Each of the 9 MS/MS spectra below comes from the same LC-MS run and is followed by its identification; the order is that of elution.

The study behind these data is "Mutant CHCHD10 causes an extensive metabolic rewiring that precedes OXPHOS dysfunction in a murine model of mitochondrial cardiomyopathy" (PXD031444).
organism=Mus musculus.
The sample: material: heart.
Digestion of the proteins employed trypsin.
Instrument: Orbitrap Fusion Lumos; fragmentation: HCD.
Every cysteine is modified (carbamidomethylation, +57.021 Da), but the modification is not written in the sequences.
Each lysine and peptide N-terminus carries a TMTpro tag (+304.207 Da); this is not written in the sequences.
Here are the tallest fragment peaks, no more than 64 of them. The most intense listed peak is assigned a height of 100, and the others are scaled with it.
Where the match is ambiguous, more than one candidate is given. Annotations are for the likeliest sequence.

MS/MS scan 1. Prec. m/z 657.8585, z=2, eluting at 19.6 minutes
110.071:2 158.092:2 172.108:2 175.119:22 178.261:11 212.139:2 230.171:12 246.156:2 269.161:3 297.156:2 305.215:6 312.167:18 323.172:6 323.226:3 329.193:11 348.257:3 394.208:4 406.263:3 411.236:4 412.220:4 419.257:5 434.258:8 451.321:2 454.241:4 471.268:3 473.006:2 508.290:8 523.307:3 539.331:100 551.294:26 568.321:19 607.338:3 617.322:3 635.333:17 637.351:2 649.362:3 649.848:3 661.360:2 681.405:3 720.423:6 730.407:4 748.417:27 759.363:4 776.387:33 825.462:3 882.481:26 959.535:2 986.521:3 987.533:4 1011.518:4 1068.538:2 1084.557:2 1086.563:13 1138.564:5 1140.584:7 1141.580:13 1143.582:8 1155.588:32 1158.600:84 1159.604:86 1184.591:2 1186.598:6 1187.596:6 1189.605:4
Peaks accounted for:
158.092  y1-17
175.119  y1
305.215  cleaved tag
312.167  y3-17
329.193  y3
419.257  b1
539.331  y5
661.360  b3
759.363  b4-17
776.387  b4
986.521  b6
First choice: NQNDPLPGR
Estimated confidence: 98%
Close rivals: nothing close
Precursor error: +0.9 ppm
Protein: Cold shock domain-containing protein E1 (Csde1, Q91W50)
Probable second peptide in the scan: EGGSLPPQAR, 2+, precursor 658.37. Ions: y2 246.156, y4 471.268, y5 568.321, b4 635.333, y6 681.405, b5 748.417, y8 825.462, y9 882.481

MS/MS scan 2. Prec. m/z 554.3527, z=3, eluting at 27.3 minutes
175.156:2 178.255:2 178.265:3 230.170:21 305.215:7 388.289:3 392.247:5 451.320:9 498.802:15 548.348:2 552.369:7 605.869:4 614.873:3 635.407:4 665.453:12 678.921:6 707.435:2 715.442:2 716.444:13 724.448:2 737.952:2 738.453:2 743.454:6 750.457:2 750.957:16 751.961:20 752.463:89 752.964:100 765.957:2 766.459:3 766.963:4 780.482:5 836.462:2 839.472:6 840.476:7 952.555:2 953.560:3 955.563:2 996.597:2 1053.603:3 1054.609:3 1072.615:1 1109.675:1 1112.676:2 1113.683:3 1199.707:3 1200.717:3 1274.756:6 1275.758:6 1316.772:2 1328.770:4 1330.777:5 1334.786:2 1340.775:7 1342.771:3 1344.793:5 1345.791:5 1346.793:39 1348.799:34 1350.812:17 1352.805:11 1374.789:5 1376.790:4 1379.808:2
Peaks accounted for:
305.215  cleaved tag
392.247  b1
451.320  y1
498.802  b4(2+)
548.348  precursor-18(3+)
552.369  y2
605.869  b6(2+)
635.407  y6(2+)
665.453  y3
780.482  y4
996.597  b4
1109.675  b5
First choice: SGKDLTK
Estimated confidence: 90%
Close rivals: nothing close
Precursor error: +1.3 ppm

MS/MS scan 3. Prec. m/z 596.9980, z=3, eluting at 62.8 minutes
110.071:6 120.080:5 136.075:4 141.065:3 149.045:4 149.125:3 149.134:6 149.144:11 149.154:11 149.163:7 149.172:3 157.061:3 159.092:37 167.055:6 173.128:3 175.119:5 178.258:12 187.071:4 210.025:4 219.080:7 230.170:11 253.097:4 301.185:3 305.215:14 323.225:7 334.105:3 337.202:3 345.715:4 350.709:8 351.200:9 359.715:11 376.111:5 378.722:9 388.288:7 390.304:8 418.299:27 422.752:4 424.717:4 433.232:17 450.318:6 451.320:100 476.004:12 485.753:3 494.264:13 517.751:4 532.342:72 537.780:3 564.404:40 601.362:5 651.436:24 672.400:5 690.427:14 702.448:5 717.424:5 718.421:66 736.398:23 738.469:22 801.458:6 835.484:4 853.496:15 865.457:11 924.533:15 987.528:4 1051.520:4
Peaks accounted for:
159.092  immonium W
187.071  internal-AD
219.080  internal-M(ox)A
305.215  cleaved tag
334.105  internal-M(ox)AD
390.304  a1
418.299  b1
451.320  y1
532.342  b2
564.404  y2
651.436  y3
690.427  a3
718.421  b3
738.469  y4
801.458  b4-64
835.484  y5-18
853.496  y5
865.457  b4
924.533  y6
987.528  b6-64
1051.520  b6
First choice: INWM(ox)ADSSLK
Estimated confidence: 99%
Close rivals: nothing close
Precursor error: -0.9 ppm
Protein: Malonyl-CoA decarboxylase, mitochondrial (Mlycd, Q99J39)

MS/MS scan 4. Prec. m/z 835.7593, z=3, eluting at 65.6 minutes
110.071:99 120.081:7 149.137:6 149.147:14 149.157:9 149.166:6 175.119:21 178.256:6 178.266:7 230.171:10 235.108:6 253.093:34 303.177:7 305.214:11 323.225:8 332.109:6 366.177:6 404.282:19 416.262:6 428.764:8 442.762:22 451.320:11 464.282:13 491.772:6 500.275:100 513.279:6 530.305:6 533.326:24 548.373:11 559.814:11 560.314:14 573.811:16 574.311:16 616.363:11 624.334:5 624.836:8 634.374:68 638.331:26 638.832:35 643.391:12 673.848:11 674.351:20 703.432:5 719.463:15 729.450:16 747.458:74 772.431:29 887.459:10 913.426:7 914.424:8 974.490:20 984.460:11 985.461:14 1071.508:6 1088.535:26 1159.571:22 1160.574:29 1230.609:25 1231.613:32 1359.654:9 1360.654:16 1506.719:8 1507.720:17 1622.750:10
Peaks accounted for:
110.071  immonium H
120.081  immonium F
175.119  y1
253.093  internal-HD
303.177  y2
305.214  cleaved tag
332.109  internal-SDE
366.177  internal-LHD
404.282  b1
416.262  y3
442.762  b5(2+)
500.275  b6(2+)
513.279  y4-17
530.305  y4
533.326  b2
573.811  b7(2+)
574.311  b7(2+) M+1
616.363  b3-18
634.374  b3
638.331  b8(2+)
638.832  b8(2+) M+1
643.391  y5
673.848  b9(2+)
719.463  a4
729.450  b4-18
747.458  b4
772.431  y6
887.459  y7
974.490  y8
1071.508  y9-17
1088.535  y9
1159.571  y10
1160.574  y10 M+1
1230.609  y11
1231.613  y11 M+1
1359.654  y12
1506.719  y13
First choice: VETLHDFEAANSDELNLQR
Estimated confidence: 99%
Close rivals: nothing close
Precursor error: +3.7 ppm

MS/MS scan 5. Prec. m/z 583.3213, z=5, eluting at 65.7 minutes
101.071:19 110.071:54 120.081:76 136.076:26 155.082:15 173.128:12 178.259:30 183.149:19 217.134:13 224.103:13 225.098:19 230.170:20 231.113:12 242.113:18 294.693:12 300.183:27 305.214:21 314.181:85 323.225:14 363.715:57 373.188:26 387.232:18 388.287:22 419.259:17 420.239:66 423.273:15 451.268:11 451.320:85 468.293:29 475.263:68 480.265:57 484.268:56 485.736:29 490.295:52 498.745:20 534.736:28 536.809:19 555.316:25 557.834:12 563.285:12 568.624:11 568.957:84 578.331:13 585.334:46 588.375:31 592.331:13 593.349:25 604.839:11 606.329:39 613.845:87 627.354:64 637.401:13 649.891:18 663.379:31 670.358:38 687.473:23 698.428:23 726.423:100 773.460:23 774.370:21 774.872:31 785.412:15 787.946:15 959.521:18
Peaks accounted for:
101.071  immonium Q
110.071  immonium H
120.081  immonium F
155.082  internal-PG
224.103  internal-PGS-18
242.113  internal-PGS
294.693  y2(2+)
305.214  cleaved tag
314.181  b3(2+)
363.715  b4(2+)
373.188  internal-PFQ
387.232  y5(2+)
451.320  y1
475.263  b7-18(2+)
480.265  y7(2+)
484.268  b7(2+)
490.295  b2
536.809  y8(2+)
585.334  y9(2+)
588.375  y2
604.839  y10-18(2+)
606.329  b9(2+)
613.845  y10(2+)
627.354  b3
663.379  y11(2+)
670.358  b10(2+)
698.428  y4-18
726.423  b4
773.460  y5
785.412  b12-18(2+)
959.521  y7
First choice: GQHVPGSPFQFTVGPLGEGGAHK
Estimated confidence: 99%
Close rivals: nothing close
Precursor error: +3.8 ppm

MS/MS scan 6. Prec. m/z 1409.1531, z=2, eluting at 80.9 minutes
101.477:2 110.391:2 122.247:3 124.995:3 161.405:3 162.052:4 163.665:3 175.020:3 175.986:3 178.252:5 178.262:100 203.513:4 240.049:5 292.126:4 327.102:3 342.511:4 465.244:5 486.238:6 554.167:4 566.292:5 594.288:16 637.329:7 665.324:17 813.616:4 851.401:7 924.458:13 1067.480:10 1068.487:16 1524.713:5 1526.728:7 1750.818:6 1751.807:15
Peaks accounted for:
465.244  b1
486.238  internal-PGPAY
566.292  a2
594.288  b2
637.329  a3
665.324  b3
851.401  b4
924.458  y7
1067.480  b6
1524.713  y13
1750.818  y15
First choice: CEAWTDPEPGPAYDLTFCEVR
Estimated confidence: 90%
Close rivals: nothing close
Precursor error: +6.0 ppm
Protein: Myomesin 2 (Myom2, Q14BI5)

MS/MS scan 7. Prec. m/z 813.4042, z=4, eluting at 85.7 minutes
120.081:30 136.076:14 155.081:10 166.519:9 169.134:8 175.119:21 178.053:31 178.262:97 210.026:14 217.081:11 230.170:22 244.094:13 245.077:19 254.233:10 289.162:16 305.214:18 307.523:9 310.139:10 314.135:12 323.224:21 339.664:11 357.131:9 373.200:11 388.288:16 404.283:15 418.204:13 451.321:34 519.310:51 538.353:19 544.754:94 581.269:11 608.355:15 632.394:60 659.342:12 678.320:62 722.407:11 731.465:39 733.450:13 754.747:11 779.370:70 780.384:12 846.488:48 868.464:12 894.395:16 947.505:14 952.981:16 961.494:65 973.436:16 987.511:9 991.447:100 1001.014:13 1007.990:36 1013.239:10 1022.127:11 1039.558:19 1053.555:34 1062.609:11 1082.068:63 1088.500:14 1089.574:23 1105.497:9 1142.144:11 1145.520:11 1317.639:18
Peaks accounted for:
120.081  immonium F
136.076  immonium Y
155.081  internal-GP
175.119  y1
217.081  internal-DT
244.094  internal-EN
245.077  internal-DE
289.162  y3
305.214  cleaved tag
310.139  internal-PPD
314.135  internal-PDT
339.664  y6(2+)
404.283  b1
418.204  y4
519.310  b2
544.754  y10(2+)
581.269  y5
632.394  b3
678.320  y6
731.465  b4
779.370  y7
846.488  b5
868.464  b12(2+)
894.395  y8
952.981  b14-17(2+)
961.494  b14(2+)
973.436  y9-18
991.447  y9
1007.990  y19(2+)
1053.555  b16(2+)
1082.068  b17(2+)
1088.500  y10
1089.574  b7
1145.520  y11
First choice: VDLVDENFTELRGEIAGPPDTPYEGGR
Estimated confidence: 90%
Close rivals: nothing close
Precursor error: -7.3 ppm
Protein: Ubiquitin-conjugating enzyme E2 K (Ube2k, P61087)

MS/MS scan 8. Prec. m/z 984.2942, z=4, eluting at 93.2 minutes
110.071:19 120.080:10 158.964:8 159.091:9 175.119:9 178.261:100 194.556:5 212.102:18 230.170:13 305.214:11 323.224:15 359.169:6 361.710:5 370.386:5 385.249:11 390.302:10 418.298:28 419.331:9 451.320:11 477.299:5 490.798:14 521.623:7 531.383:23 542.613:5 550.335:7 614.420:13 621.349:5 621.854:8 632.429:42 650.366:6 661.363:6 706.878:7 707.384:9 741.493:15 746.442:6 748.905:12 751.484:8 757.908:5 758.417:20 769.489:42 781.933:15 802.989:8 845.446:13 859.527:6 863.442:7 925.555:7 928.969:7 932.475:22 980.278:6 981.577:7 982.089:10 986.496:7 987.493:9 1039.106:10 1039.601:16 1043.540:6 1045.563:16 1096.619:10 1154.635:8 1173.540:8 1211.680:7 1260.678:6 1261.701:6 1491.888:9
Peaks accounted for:
110.071  immonium H
120.080  immonium F
175.119  y1
212.102  internal-PN
305.214  cleaved tag
359.169  y3-17
385.249  b4(2+)
390.302  a1
418.298  b1
490.798  b6(2+)
531.383  b2
614.420  b3-18
621.349  b8(2+)
632.429  b3
661.363  y6
706.878  b10(2+)
707.384  b10(2+) M+1
741.493  a4
751.484  b4-18
758.417  y7
769.489  b4
845.446  y8
932.475  y9
1045.563  y10
1154.635  y18(2+)
1261.701  y20(2+)
First choice: IITHPNFNGNTLDNDIM(ox)LIKLSSPATLNSR
Estimated confidence: 90%
Close rivals: nothing close
Precursor error: +5.0 ppm
Protein: Trypsin (P00761)

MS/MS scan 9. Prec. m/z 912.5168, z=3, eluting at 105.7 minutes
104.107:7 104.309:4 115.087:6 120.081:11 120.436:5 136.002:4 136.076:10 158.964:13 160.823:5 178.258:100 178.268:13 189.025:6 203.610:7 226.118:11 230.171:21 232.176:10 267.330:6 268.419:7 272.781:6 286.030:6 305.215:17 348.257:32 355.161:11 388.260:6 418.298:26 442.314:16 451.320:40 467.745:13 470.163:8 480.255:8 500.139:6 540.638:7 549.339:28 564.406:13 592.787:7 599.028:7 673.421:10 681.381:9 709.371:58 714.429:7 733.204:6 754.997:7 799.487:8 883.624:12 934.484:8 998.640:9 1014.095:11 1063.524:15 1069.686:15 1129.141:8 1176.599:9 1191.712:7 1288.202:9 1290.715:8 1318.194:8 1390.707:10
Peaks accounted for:
136.076  immonium Y
305.215  cleaved tag
355.161  internal-PQE
418.298  b1
442.314  y2(2+)
451.320  y1
549.339  b2
673.421  y6(2+)
681.381  a3
709.371  b3
883.624  y2
934.484  b5
998.640  y3
1014.095  y12(2+)
1063.524  b6
1069.686  y4
1176.599  b7
1390.707  b9
First choice: LMCPQEIVDYIADKK
Estimated confidence: 99%
Close rivals: nothing close
Precursor error: +2.4 ppm
Protein: Acyl carrier protein, mitochondrial (Ndufab1, Q9CR21)